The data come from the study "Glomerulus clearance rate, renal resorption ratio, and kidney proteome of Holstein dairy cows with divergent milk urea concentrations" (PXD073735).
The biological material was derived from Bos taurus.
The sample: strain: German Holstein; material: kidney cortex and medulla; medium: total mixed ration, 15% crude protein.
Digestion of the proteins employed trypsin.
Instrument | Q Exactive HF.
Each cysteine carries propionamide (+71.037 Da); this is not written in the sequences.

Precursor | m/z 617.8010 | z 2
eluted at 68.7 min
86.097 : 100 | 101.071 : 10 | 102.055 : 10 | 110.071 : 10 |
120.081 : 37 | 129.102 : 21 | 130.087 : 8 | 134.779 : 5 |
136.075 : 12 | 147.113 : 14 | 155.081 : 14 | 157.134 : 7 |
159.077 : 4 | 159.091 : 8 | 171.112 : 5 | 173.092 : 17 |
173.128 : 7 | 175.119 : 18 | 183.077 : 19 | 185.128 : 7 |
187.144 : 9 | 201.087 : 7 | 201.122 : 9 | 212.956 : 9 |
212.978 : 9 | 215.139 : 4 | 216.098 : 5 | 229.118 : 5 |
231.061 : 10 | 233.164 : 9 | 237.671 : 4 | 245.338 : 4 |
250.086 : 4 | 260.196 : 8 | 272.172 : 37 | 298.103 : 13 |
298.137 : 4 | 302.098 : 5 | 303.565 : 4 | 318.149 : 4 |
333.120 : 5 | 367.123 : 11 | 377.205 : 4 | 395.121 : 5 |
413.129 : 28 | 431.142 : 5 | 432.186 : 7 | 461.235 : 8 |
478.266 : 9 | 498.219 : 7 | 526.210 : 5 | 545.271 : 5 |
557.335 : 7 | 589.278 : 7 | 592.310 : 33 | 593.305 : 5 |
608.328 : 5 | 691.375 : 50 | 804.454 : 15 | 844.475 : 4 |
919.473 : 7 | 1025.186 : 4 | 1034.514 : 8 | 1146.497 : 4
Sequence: EADDIVNW[Dioxidation]LK [90%]
Modifications: dioxidation on W8
Chemical formula: C54H83N13O20
Share of listed intensity explained: 58%
Backbone bonds with an ion: 7 of 9
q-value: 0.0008
Taxon: Bos taurus
Measured neutral mass: 1233.587 Da
Stretches of unproven order: E1-A2
Fragment annotation:
86.097,Imm-L/I
691.375,y(5)+
592.310,y(4)+
413.129,b(4)-H2O+
129.102,y(1)-H2O+
183.077,b(2)-H2O+
173.092,a(2)+
804.454,y(6)+
147.113,y(1)+
298.103,b(3)-H2O+
231.061,internal-DD
102.055,a(1)+
478.266,y(3)+
201.122,internal-DI-CO
1034.514,y(8)+
130.087,y(1)-NH3+
260.196,y(2)+
461.235,y(3)-NH3+
159.091,Imm-W
201.087,b(2)+
432.186,internal-VNW[Dioxidation]
526.210,b(5)-H2O+
431.142,b(4)+
545.271,internal-IVNW[Dioxidation]
333.120,internal-NW[Dioxidation]
229.118,internal-DI
302.098,internal-ADD